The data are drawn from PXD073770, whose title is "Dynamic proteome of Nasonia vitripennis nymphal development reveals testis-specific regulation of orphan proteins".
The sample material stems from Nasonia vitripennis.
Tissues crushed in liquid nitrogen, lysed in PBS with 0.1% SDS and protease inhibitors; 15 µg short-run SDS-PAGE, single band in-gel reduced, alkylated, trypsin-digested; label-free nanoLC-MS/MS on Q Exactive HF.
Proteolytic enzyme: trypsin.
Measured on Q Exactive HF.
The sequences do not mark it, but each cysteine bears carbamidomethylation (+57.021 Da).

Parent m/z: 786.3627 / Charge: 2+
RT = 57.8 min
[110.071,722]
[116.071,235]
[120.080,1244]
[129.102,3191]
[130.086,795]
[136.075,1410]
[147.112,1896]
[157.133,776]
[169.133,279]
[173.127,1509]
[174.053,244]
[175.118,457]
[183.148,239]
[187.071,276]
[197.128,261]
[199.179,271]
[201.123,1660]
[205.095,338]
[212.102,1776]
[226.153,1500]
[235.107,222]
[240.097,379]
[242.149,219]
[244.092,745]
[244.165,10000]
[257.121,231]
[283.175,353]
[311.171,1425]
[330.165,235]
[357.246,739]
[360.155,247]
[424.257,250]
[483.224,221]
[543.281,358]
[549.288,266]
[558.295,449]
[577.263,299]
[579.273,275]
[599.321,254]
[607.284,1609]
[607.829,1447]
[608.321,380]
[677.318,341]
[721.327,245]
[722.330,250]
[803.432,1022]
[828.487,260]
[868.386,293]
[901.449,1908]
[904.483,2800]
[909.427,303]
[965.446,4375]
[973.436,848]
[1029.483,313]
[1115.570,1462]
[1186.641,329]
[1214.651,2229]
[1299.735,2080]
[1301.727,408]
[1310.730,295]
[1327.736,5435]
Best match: SLENYPFNPTM(ox)SR
Reliability: 99%
Modified residues: oxidation on M11 | Error: +1.4 ppm | Intensity explained: 24%
Assignments: 120.080 imm(F), 136.075 imm(Y), 173.127 a2, 175.118 y1, 201.123 b2, 330.165 b3, 483.224 y8²⁺, 579.273 a5, 607.284 b5, 721.327 y6, 868.386 y7, 901.449 y8-CH4SO, 965.446 b8
Likely also present: QRYELLTPNVIPK (2+), giving 147.112 y1, 244.165 y2, 357.246 y3, 904.483 b7, 1214.651 b10, 1327.736 b11